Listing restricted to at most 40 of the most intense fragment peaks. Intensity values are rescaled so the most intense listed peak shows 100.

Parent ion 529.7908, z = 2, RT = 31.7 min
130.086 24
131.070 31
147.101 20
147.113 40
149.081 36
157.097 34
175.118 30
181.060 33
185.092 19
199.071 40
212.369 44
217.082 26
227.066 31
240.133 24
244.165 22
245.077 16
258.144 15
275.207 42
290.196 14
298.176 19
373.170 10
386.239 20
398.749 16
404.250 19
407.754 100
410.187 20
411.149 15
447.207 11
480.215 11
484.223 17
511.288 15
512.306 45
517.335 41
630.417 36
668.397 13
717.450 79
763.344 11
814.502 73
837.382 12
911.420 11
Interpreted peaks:
y1-NH3	130.086
y1	147.113
PS-CO internal	157.097
PS internal	185.092
a2	217.082
b2-H2O	227.066
EK-H2O internal	240.133
b2	245.077
EK internal	258.144
y2	275.207
PSI internal	298.176
y3-H2O	386.239
y7-H2O 2+	398.749
y3	404.250
y7 2+	407.754
b4-H2O	411.149
y4	517.335
y5	630.417
PSILEK internal	668.397
y6	717.450
y7	814.502
Best hit: EDPSILEKK
Estimated confidence: 99%
Chemical formula: C46H79N11O17; Mass error: +1.4 ppm; Explained intensity: 62%; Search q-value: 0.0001; Source protein: Proliferation marker protein Ki-67 (Mki67, E9PVX6); Residues: 2092-2100; Organism: Mus musculus; Neutral mass: 1057.567 Da; Order not fixed by the main ion series: E1-D2

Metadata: The biological material was derived from Mus musculus. The sample: strain: AML12; material: hepatocyte cell line cells; genotype: doxycycline-inducible Uhrf2-BioID; treatment: doxycycline + MG-132; dose: doxycycline 10 ug/ml, MG-132 5 uM; medium: DMEM, 10% FBS, 1% penicillin/streptomycin, 50 uM biotin; extract: streptavidin pull-down of biotinylated proteins. Cleaved with trypsin. The measurements were made on Q Exactive HF.